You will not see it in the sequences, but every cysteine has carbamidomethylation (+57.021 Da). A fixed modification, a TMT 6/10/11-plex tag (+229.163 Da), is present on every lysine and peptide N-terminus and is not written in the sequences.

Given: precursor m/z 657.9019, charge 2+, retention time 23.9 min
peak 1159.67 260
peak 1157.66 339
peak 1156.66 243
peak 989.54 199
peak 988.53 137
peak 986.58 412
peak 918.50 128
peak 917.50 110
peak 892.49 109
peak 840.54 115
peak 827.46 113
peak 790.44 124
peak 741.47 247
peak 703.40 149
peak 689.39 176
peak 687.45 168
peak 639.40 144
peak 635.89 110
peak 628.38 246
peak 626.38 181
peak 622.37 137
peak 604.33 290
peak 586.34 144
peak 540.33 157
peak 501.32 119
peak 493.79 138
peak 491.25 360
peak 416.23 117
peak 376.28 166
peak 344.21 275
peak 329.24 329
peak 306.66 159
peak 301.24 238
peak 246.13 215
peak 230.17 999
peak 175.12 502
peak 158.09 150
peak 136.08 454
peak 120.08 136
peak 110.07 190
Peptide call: GELVLVTGAAR
Assignment confidence: 99%
Mods: only the fixed ones | Elemental formula: C55[13C]4H104N15[15N]O17 | Calculated monoisotopic mass: 1313.7870 Da | Error: +1.7 ppm | Share of listed intensity explained: 31% | Backbone bonds with an ion: 5 of 10 | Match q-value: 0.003 | Order taken from the database: G1-E2, L3-V4, T7-A10
Marked peaks:
y1 175.12
y7^2 344.21
b2 416.23
b4 628.38
b5 741.47
b6 840.54
y1-17 158.09
a3 501.32
cleaved tag 230.17

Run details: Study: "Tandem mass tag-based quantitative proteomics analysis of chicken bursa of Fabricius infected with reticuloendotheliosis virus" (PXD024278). The sample was prepared from Gallus gallus. The sample: strain: specific-pathogen-free chicken; material: bursa of Fabricius; fraction: 8. Digestion protease: trypsin. MS/MS on Q Exactive Plus, fragmentation by HCD.